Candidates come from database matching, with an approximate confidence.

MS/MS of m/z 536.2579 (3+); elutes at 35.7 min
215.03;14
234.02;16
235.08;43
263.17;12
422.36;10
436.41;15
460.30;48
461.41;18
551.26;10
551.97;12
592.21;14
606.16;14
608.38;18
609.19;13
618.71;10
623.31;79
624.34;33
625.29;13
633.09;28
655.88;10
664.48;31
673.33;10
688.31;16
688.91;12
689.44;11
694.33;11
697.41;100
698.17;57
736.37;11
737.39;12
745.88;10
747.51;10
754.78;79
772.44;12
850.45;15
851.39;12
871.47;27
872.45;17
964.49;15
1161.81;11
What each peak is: 623.31 is y(5); 754.78 is y(12) 2+; 460.30 is y(4); 235.08 is a(2); 624.34 is y(5) isotope; 871.47 is b(7); 461.41 is y(4) isotope; 608.38 is y(10) 2+; 872.45 is b(7) isotope; 964.49 is y(8); 436.41 is b(7) 2+; 850.45 is y(7); 263.17 is b(2); 736.37 is y(6); 551.26 is y(9) 2+
Sequences that fit:
1. VYENHNNIYGIDR (0.99)
Modifications: none
Formula: C70H103N21O23
Precursor error: -1.1 ppm
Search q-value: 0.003
Precursor neutral mass: 1605.752 Da
Residues whose order the peaks leave open: G10-R13

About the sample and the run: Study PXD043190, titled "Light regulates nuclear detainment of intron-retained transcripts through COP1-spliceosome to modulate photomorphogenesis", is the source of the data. organism=Arabidopsis thaliana. Conditions of this sample: genotype: DCS6 overexpression (YFP tag); treatment: immunoprecipitation bait DCS6 (YFP tag). Digestion of the proteins employed trypsin. For these measurements the instrument was Orbitrap Fusion and fragmentation was done by HCD. The fragment scans are low resolution (about ±0.5 m/z).